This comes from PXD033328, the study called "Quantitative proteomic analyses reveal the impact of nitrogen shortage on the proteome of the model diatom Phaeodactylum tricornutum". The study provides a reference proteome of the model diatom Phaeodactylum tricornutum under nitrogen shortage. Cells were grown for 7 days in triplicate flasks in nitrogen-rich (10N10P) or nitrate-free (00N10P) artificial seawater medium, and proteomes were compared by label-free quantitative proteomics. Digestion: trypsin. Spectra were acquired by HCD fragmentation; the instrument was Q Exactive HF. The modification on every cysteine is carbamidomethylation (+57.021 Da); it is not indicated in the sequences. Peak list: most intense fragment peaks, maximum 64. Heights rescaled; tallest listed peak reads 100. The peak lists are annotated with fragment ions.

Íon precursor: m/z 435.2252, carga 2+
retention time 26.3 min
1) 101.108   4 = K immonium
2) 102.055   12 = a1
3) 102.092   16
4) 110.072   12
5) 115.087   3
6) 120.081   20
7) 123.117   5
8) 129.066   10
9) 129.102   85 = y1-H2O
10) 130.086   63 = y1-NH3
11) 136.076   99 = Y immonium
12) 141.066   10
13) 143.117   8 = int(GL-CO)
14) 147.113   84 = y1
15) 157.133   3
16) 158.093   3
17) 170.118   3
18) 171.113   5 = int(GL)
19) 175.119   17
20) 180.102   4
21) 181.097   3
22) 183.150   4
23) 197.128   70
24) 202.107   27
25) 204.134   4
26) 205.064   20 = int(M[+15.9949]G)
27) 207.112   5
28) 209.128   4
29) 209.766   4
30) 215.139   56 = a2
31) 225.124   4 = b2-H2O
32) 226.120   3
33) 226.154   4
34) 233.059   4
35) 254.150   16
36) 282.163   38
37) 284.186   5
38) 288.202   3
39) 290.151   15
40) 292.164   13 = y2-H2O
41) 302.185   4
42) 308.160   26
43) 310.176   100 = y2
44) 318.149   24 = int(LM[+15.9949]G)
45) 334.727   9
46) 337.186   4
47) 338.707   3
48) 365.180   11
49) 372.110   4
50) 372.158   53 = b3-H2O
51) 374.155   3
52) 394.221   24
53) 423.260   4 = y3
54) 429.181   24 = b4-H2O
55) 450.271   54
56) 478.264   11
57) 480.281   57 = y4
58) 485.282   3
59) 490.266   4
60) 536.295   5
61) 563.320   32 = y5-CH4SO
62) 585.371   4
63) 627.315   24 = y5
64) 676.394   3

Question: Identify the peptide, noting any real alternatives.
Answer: ELM[+15.9949]GLYK
Posterior probability: 99%

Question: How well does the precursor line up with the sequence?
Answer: Calculated m/z: 435.2255; error: -0.7 ppm.

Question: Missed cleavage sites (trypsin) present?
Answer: Missed sites: 0.

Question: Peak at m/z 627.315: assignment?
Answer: Ion y5 is the peak at m/z 627.315: the last 5 residues (MGLYK), charge 1+.

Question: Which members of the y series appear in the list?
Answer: y1, y2, y3, y4 and y5.